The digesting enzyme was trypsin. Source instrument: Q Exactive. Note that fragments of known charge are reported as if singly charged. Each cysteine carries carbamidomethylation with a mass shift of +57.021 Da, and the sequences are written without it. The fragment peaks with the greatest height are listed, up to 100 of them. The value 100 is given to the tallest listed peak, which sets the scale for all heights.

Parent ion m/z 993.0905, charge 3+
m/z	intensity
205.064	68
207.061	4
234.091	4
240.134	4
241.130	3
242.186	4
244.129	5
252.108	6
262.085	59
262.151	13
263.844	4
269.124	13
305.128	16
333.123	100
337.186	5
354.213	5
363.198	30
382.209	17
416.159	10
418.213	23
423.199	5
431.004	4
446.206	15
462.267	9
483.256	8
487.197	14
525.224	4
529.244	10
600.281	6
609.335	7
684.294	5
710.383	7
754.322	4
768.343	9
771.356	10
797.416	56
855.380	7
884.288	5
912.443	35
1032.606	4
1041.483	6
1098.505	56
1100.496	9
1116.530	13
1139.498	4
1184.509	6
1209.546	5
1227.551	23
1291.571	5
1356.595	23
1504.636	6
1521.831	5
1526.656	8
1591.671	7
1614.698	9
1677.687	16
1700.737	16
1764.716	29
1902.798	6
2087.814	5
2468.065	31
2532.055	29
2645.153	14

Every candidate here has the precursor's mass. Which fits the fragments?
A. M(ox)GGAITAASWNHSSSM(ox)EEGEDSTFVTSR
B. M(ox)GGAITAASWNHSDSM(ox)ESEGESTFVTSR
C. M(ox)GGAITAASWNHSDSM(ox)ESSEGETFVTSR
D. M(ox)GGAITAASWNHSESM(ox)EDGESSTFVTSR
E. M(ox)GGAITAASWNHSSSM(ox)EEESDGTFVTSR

Answer: A
Matched b and y ions stand at 19 for A, 15 for B, 14 for C, 14 for D and 16 for E.

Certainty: near certain
Fragment assignments:
y2: 262.15
y3: 363.20
y4: 462.27
y5: 609.34
y6: 710.38
y7: 797.42
y8: 912.44
y9: 1041.48
y10: 1098.51
y11: 1227.55
y12: 1356.60
y15: 1677.69
y16: 1764.72
y23: 2532.06
y24: 2645.15
b2: 205.06
b3: 262.09
b4: 333.12
b5: 446.21
y11-H2O: 1209.55
y14-CH4SO: 1526.66
y23-CH4SO: 2468.07
b4-CH4SO: 269.12
b5-CH4SO: 382.21
b6-CH4SO: 483.26
b6-H2O: 529.24
b7-H2O: 600.28
a3: 234.09
a4: 305.13
a5: 418.21
int(TAA): 244.13
int(NH): 252.11
int(SWNH): 525.22